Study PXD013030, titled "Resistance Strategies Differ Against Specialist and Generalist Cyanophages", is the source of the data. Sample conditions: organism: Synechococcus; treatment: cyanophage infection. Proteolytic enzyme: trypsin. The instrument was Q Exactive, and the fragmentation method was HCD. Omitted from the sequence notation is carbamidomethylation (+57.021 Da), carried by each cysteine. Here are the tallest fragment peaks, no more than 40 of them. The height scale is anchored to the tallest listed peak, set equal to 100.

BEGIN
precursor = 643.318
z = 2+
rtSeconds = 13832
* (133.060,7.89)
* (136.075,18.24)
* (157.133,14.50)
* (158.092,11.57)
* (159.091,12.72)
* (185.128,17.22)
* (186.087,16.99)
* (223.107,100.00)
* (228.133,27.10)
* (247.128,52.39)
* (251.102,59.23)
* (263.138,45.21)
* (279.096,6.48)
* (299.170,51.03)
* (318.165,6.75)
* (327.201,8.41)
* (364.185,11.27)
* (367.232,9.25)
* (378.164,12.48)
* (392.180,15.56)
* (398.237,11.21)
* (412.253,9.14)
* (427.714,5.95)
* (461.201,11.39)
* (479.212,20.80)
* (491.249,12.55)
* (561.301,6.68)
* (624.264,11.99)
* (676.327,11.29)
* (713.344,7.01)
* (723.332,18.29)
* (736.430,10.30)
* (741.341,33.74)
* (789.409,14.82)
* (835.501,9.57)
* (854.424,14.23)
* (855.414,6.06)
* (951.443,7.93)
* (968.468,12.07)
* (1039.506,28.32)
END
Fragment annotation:
y2	247.128
y3	318.165
b2	251.102
b3	364.185
b4	479.212
b6	741.341
b7	854.424
b8	968.468
b9	1039.506
y7-H2O	789.409
b4-H2O	461.201
b5-H2O	624.264
b6-H2O	723.332
b8-NH3	951.443
a2	223.107
a6	713.344
internal-AL-CO	157.133
internal-NA-CO	158.092
internal-AL	185.128
internal-NA	186.087
internal-IN	228.133
internal-YV	263.138
internal-DY	279.096
internal-INA	299.170
internal-VIN	327.201
internal-DYV	378.164
internal-YLD	392.180
internal-VINA	398.237
internal-INAL	412.253
internal-LDYV	491.249
Imm-Y	136.075
Best hit: SYLDYVINALS(fo)
Estimated probability: 0.90
Monoisotopic mass: 1284.6238 Da